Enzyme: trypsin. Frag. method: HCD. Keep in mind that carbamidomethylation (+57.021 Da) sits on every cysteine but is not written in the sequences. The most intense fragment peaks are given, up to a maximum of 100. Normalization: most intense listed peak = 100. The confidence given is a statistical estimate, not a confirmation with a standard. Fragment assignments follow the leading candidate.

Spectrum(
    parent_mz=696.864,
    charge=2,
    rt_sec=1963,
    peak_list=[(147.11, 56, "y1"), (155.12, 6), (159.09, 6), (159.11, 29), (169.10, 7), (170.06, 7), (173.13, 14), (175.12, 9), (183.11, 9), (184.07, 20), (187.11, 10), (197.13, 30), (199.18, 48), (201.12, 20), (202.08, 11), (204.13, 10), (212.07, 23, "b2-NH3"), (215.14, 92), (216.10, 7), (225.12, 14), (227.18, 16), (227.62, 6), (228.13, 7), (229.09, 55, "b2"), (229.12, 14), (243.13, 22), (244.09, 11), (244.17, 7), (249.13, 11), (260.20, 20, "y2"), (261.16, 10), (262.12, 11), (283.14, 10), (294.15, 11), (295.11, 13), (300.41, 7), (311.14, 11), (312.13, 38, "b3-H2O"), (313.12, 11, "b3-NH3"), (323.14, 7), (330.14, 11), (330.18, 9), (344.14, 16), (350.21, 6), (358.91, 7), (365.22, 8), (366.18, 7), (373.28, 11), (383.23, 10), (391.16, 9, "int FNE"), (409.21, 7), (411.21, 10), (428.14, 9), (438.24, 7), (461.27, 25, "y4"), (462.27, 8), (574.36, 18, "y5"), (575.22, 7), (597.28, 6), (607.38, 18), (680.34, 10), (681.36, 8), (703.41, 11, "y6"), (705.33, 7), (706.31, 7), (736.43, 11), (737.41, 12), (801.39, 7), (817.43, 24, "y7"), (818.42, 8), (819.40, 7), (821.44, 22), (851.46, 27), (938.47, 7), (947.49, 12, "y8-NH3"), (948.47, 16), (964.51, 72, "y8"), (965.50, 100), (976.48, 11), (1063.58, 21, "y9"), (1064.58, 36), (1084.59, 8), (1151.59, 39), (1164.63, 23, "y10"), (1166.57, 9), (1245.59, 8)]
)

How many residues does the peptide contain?
12 amino acid residues.

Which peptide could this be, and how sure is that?
NNTVFNELSNLK
Confidence in the match: secure, 99%
Alternative assignments: none in contention